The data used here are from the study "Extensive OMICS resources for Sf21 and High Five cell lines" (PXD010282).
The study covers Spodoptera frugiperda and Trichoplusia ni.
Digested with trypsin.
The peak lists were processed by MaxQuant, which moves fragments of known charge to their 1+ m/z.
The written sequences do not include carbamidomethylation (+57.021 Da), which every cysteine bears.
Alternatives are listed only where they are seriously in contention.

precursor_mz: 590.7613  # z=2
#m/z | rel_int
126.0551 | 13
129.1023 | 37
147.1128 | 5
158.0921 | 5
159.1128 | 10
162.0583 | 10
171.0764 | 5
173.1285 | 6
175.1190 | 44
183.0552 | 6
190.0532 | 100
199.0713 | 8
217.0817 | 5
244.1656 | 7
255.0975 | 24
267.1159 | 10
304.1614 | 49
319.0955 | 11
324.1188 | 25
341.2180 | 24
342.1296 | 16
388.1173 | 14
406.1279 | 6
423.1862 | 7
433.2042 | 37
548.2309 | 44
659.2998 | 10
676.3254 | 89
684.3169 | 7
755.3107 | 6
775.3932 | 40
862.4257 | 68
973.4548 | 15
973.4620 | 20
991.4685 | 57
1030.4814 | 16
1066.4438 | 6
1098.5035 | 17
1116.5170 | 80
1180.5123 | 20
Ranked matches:
  (ac)-M(ox)ESVKDEER, 0.99
Mods: acetylation on the N-terminus and oxidation on M1
Elemental formula: C46H77N13O21S
Backbone bonds with an ion: 8 of 8
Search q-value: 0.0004
Neutral mass: 1179.508 Da
Stretches of unproven order: none
Fragment ions:
y1 +R 175.1190
y2 +E 304.1614
y3 +E 433.2042
y4 +D 548.2309
y5 +K 676.3254
y6 +V 775.3932
y7 +S 862.4257
y8 +E 991.4685
b1 +(ac)-M(ox) 190.0532
b2 +E 319.0955
b3 +S 406.1279
y1-NH3 158.0921
y5-NH3 659.2998
y8-H2O 973.4620
b2-CH4SO 255.0975
b3-CH4SO 342.1296
b3-H2O 388.1173
b6-CH4SO 684.3169
a1 162.0583
precursor 1180.5123
ES-H2O internal 199.0713
ES internal 217.0817